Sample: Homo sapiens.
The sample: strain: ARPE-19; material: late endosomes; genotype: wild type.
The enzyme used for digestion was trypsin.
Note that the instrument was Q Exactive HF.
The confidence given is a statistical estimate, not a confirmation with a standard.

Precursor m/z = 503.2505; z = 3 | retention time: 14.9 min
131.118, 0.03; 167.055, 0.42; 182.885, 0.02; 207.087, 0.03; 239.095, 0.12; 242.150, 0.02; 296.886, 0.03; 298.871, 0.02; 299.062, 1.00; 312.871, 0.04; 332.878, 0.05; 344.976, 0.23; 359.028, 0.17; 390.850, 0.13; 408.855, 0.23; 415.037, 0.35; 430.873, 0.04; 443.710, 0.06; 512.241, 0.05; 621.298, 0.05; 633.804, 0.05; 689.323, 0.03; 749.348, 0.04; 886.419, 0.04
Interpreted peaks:
621.298 → y6
749.348 → y7
886.419 → y8
443.710 → y8++
512.241 → y9++
633.804 → y11++
242.150 → b2
689.323 → y12-NH3++
Candidates:
1) IQKDHHQASNSSR (0.90)
Modifications: none
Theoretical neutral mass: 1506.7288 Da
Precursor error: +0.6 ppm
Explained intensity: 10%
Bonds covered: 5 of 12
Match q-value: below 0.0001
Protein: Dickkopf-related protein 1 (DKK1, O94907)
Position in protein: 247-259
Species: Homo sapiens
Order not shown by the fragments: I1-Q2, K3-D4, A8-R13